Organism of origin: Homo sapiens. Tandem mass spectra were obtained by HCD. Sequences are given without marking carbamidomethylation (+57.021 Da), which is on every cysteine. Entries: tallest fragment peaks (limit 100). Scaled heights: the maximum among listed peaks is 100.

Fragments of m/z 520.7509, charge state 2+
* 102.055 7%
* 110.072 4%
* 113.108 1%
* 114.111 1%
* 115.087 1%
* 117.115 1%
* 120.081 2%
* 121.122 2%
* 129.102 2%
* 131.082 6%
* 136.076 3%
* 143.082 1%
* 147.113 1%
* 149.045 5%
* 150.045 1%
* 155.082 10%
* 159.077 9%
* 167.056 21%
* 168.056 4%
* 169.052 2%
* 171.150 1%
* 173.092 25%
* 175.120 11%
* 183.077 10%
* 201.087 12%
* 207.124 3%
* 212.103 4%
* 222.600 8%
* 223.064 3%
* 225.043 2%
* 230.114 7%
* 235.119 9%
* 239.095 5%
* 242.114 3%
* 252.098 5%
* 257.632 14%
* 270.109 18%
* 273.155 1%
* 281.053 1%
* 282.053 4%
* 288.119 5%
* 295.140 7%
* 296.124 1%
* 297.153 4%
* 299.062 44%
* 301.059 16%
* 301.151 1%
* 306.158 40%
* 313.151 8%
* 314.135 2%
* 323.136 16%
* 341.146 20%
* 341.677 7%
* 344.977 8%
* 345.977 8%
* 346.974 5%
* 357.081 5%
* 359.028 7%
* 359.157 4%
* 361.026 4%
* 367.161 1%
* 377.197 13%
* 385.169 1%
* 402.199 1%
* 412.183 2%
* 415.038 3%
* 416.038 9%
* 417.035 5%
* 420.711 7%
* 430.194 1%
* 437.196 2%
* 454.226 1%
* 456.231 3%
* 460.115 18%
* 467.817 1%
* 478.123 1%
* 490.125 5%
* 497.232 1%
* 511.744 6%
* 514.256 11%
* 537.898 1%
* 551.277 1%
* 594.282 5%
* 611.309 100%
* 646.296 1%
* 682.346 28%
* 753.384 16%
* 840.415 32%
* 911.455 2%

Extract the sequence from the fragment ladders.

For precursor m/z 520.7509 and charge 2+: neutral mass 1039.487 Da.

Start at 19.018 (water plus a proton) and follow the y series from the C-terminus:
y1 175.120: +156.102 = R
y2 306.158: +131.038 = M
y3 377.197: +71.039 = A
y4 514.256: +137.059 = H
y5 611.309: +97.053 = P
y6 682.346: +71.037 = A
y7 753.384: +71.038 = A
y8 840.415: +87.031 = S
y9 911.455: +71.040 = A
MH+ - last y ion: 129.04 = E

We read the b series from the N-terminus, starting from a proton (1.007):
b2 201.087: +200.080 = a gap that may be A + E (this step gives no order)
b3 288.119: +87.032 = S
b4 359.157: +71.038 = A
b5 430.194: +71.037 = A

The match is the peptide EASAAPHAMR. Its calculated mass is 1039.487 Da.

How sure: almost certain, 99%
Peak identities: 611.31 y5, 306.16 y2, 840.42 y8, 682.35 y6, 173.09 a2, 341.15 b4-18, 270.11 b3-18, 753.38 y7, 377.20 y3, 201.09 b2, 175.12 y1, 514.26 y4, 183.08 b2-18, 159.08 int AS, 235.12 int PH, 420.71 y8^2, 102.06 a1, 230.11 int ASA, 341.68 y6^2, 511.74 precursor-18^2, 131.08 int AS-28, 594.28 y5-17, 288.12 b3, 359.16 b4, 212.10 int ASA-18, 110.07 Imm-H, 456.23 y9^2, 207.12 int PH-28, 911.46 y9, 437.20 int PHAM, 412.18 b5-18, 497.23 y4-17, 143.08 int AA, 301.15 int ASAA, 402.20 a5, 646.30 b7-18, 430.19 b5, 115.09 int AA-28